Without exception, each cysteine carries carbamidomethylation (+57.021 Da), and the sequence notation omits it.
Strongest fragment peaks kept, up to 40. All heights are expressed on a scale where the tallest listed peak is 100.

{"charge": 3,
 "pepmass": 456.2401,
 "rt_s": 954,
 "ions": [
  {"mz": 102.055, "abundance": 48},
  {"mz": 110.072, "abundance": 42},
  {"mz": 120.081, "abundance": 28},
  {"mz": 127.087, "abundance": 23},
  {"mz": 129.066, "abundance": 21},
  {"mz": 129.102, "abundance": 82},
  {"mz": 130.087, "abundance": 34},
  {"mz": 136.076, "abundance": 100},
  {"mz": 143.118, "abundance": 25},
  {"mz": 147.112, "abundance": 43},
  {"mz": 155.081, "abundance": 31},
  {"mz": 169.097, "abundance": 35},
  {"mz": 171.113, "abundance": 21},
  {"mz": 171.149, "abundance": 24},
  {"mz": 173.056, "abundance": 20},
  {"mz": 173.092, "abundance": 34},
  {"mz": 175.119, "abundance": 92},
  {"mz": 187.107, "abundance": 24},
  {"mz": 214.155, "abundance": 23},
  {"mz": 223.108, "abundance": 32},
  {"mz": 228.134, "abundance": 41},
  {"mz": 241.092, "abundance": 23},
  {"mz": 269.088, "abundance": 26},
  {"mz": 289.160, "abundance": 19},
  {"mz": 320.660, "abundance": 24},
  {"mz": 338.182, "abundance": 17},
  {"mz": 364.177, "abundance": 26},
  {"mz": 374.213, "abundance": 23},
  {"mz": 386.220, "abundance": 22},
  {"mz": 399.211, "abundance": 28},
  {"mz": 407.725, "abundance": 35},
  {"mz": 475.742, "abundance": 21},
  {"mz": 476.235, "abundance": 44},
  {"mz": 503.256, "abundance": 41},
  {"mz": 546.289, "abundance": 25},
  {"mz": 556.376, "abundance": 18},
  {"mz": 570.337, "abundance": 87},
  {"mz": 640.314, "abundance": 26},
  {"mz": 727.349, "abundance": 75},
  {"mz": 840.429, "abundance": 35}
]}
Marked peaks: 175.12 [y1], 374.21 [y3], 503.26 [y4], 640.31 [y5], 320.66 [y5++], 727.35 [y6], 364.18 [y6++], 840.43 [y7], 475.74 [y8-H2O++], 476.24 [y8-NH3++], 102.06 [a1], 173.09 [a2], 338.18 [int(ISH)], 110.07 [immonium H]
Match: EAVVQISHEQAR (prob. 99%)
Theoretical neutral mass: 1365.7001 Da | Precursor mass error: -1.2 ppm | Matched intensity: 38% | From protein: AAA+ ATPase domain-containing protein (PHATRDRAFT_9005, B7FQL3) | Protein positions: 250-261 | Organism: Phaeodactylum tricornutum | Measured neutral mass: 1365.698 Da | Order taken from the database: E1-Q5, Q10-A11

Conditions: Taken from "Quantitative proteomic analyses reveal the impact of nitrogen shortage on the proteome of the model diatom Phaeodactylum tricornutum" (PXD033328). The sample under study is from Phaeodactylum tricornutum. The study provides a reference proteome of the model diatom Phaeodactylum tricornutum under nitrogen shortage. Cells were grown for 7 days in triplicate flasks in nitrogen-rich (10N10P) or nitrate-free (00N10P) artificial seawater medium, and proteomes were compared by label-free quantitative proteomics. Sample conditions: strain: Pt1 CCMP2561; material: cells; time: 7 days. Proteins were subjected to digestion with trypsin. Recorded with HCD fragmentation (instrument: Q Exactive HF).